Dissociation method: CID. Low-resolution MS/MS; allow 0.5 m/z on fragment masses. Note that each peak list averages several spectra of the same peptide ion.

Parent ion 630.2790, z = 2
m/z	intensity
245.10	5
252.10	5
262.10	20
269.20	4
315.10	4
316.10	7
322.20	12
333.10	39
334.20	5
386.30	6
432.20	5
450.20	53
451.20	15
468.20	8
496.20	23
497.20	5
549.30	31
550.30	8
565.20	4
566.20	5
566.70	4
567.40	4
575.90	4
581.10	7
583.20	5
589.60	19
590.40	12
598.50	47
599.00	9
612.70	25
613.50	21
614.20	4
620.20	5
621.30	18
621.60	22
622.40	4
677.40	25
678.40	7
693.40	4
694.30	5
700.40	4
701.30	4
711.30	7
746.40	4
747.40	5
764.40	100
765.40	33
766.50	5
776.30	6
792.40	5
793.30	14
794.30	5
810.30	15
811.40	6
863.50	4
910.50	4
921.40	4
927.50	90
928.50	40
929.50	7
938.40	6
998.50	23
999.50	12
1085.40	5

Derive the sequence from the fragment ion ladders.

The neutral mass of the precursor (m/z 630.2790, 2+) is 1258.543 Da.

With water plus a proton (19.018) as the starting point, the y ladder from the C-terminus reads:
y2 322.20: +303.18 = possibly F + R, or M(+15.99) + R (order not shown)
y3 450.20: +128.00 = K/Q
y4 549.30: +99.10 = V
y5 677.40: +128.10 = K/Q
y6 764.40: +87.00 = S
y7 927.50: +163.10 = Y
y8 998.50: +71.00 = A
Remainder from the last y ion to MH+: 261.05 = possibly F + N, or M(+15.99) + N (order not shown)

b ions: N-terminus first, starting mass one proton (1.007):
b2 262.10: +261.09 = possibly F + N, or M(+15.99) + N (order not shown)
b3 333.10: +71.00 = A
b4 496.20: +163.10 = Y
b5 583.20: +87.00 = S
b6 711.30: +128.10 = K/Q
b7 810.30: +99.00 = V
b8 938.40: +128.10 = K/Q
b9 1085.40: +147.00 = tentatively F, or M(+15.99)
MH+ - H2O - last b ion: 156.14 = R

Result: <261.09>AYS(K/Q)V(K/Q)<147.00>R, incomplete where a mass is shown.

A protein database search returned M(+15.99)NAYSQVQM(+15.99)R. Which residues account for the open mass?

M(+15.99)N weighs 261.078, for the gap of 261.09.
M(+15.99) weighs 147.035, for the gap of 147.00.
Peptide mass: 1258.543 Da (calculated).

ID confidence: secure
Ion assignments:
245.10  b2-NH3
262.10  b2
315.10  b3-H2O
316.10  b3-NH3
322.20  y2
333.10  b3
432.20  y3-H2O
450.20  y3
451.20  y3+i
468.20  a4
496.20  b4
497.20  b4+i
549.30  y4
550.30  y4+i
565.20  b5-H2O
566.20  b5-NH3
583.20  b5
621.60  precursor-H2O^2
677.40  y5
678.40  y5+i
693.40  b6-H2O
694.30  b6-NH3
711.30  b6
746.40  y6-H2O
747.40  y6-NH3
764.40  y6
765.40  y6+i
792.40  b7-H2O
793.30  b7-NH3
794.30  b7-NH3+i
810.30  b7
811.40  b7+i
921.40  b8-NH3
927.50  y7
928.50  y7+i
938.40  b8
998.50  y8
999.50  y8+i
1085.40  b9